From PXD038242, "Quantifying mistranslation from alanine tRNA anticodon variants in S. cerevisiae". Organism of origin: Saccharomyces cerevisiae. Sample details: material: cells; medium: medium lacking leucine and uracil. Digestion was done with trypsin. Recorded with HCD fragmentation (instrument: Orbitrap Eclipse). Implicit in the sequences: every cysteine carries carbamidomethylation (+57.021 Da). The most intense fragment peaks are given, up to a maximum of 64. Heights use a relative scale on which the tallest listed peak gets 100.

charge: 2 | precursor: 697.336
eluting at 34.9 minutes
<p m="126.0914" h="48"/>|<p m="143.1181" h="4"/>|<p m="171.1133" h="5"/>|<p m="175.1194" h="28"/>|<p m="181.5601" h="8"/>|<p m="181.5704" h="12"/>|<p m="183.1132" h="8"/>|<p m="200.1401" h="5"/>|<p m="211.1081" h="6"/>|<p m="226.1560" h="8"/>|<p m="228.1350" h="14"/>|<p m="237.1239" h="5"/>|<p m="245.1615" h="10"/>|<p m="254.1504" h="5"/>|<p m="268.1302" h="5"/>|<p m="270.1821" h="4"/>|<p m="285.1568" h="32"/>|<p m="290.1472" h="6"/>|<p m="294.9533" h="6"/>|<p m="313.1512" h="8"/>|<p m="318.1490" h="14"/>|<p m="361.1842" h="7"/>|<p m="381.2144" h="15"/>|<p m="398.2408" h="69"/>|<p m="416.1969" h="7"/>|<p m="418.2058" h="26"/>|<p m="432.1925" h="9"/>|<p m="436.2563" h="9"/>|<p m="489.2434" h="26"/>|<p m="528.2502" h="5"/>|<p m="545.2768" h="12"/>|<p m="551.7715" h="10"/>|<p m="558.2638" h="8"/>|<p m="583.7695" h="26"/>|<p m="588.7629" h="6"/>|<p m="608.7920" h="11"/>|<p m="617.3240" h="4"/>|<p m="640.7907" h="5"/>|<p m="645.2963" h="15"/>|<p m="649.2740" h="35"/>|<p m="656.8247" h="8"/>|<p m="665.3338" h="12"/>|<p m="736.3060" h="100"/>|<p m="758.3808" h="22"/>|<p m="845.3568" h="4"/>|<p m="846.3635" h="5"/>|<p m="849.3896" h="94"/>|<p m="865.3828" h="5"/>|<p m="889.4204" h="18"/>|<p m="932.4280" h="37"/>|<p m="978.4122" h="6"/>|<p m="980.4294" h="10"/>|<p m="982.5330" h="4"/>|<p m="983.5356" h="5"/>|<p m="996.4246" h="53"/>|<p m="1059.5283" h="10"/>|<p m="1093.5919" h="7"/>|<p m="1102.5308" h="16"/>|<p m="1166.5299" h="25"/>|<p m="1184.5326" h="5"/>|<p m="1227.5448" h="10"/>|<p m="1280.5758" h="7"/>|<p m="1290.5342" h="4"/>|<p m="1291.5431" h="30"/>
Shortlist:
1) INK(+42.01)M(+15.99)LSCAGADR | 0.99
Elemental formula: C55H96N18O20S2
Explained intensity: 74%
Cleavages seen: 11 of 11
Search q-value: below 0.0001
From protein: Large ribosomal subunit protein uL16 (RPL10, P41805)
Protein positions: 99-110
Taxon: Saccharomyces cerevisiae
Interpreted peaks:
<p m="126.0914" h="48"/> [imm. K(ac)-17]|<p m="143.1181" h="4"/> [imm. K(ac)]|<p m="171.1133" h="5"/> [none]|<p m="175.1194" h="28"/> [y1]|<p m="181.5601" h="8"/> [none]|<p m="181.5704" h="12"/> [none]|<p m="183.1132" h="8"/> [none]|<p m="200.1401" h="5"/> [a2]|<p m="211.1081" h="6"/> [b2-17]|<p m="226.1560" h="8"/> [none]|<p m="228.1350" h="14"/> [b2]|<p m="237.1239" h="5"/> [none]|<p m="245.1615" h="10"/> [none]|<p m="254.1504" h="5"/> [none]|<p m="268.1302" h="5"/> [none]|<p m="270.1821" h="4"/> [none]|<p m="285.1568" h="32"/> [internal NK(+42.01)]|<p m="290.1472" h="6"/> [y2]|<p m="294.9533" h="6"/> [none]|<p m="313.1512" h="8"/> [none]|<p m="318.1490" h="14"/> [internal K(+42.01)M(+15.99)]|<p m="361.1842" h="7"/> [y3]|<p m="381.2144" h="15"/> [b3-17]|<p m="398.2408" h="69"/> [b3]|<p m="416.1969" h="7"/> [y8-18(2+)]|<p m="418.2058" h="26"/> [y4]|<p m="432.1925" h="9"/> [internal NK(+42.01)M(+15.99)]|<p m="436.2563" h="9"/> [none]|<p m="489.2434" h="26"/> [y5]|<p m="528.2502" h="5"/> [b4-17]|<p m="545.2768" h="12"/> [b4]|<p m="551.7715" h="10"/> [y10-64(2+)]|<p m="558.2638" h="8"/> [none]|<p m="583.7695" h="26"/> [y10(2+)]|<p m="588.7629" h="6"/> [none]|<p m="608.7920" h="11"/> [y11-64(2+)]|<p m="617.3240" h="4"/> [none]|<p m="640.7907" h="5"/> [y11(2+)]|<p m="645.2963" h="15"/> [none]|<p m="649.2740" h="35"/> [y6]|<p m="656.8247" h="8"/> [none]|<p m="665.3338" h="12"/> [p-64(2+)]|<p m="736.3060" h="100"/> [y7]|<p m="758.3808" h="22"/> [none]|<p m="845.3568" h="4"/> [none]|<p m="846.3635" h="5"/> [none]|<p m="849.3896" h="94"/> [y8]|<p m="865.3828" h="5"/> [none]|<p m="889.4204" h="18"/> [none]|<p m="932.4280" h="37"/> [y9-64]|<p m="978.4122" h="6"/> [y9-18]|<p m="980.4294" h="10"/> [none]|<p m="982.5330" h="4"/> [none]|<p m="983.5356" h="5"/> [none]|<p m="996.4246" h="53"/> [y9]|<p m="1059.5283" h="10"/> [none]|<p m="1093.5919" h="7"/> [none]|<p m="1102.5308" h="16"/> [y10-64]|<p m="1166.5299" h="25"/> [y10]|<p m="1184.5326" h="5"/> [none]|<p m="1227.5448" h="10"/> [none]|<p m="1280.5758" h="7"/> [y11]|<p m="1290.5342" h="4"/> [none]|<p m="1291.5431" h="30"/> [none]